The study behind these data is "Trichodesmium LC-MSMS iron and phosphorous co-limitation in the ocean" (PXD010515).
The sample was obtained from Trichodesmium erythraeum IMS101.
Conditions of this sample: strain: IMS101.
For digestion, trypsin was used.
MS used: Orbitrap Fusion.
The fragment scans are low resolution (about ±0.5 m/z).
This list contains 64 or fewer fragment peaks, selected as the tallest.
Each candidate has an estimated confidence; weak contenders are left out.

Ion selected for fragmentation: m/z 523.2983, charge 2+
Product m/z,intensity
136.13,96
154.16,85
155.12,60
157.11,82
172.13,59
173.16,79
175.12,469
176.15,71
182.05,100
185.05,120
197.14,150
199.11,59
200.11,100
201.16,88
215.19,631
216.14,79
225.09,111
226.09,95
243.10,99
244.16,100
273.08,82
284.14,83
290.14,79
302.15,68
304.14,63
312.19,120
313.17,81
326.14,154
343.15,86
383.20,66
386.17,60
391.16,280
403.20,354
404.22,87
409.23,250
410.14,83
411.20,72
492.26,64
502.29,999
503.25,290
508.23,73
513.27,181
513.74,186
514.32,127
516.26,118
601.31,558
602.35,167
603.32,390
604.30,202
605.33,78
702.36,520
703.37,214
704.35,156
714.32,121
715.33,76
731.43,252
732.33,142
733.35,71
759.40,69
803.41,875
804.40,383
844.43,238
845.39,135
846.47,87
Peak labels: y1 +R 175.12, y2 +D 290.14, y3 +I 403.20, y4 +V 502.29, y5 +V 601.31, y6 +T 702.36, y7 +T 803.41, b2 +EL 243.10, y1-H2O 157.11, y2-NH3 273.08, y3-NH3 386.17, b2-H2O 225.09, b3-H2O 326.14, a2 215.19, a5 516.26, y3 isotope 404.22, y4 isotope 503.25, y5 isotope 602.35, y6 isotope 703.37, y7 isotope 804.40
Ranked matches: {"ELTTVVIDR": "very strong"}
Modifications: none
Precursor error: +0.5 ppm
Explained intensity: 55%
Backbone bonds with an ion: 7 of 8
Organism: Trichodesmium erythraeum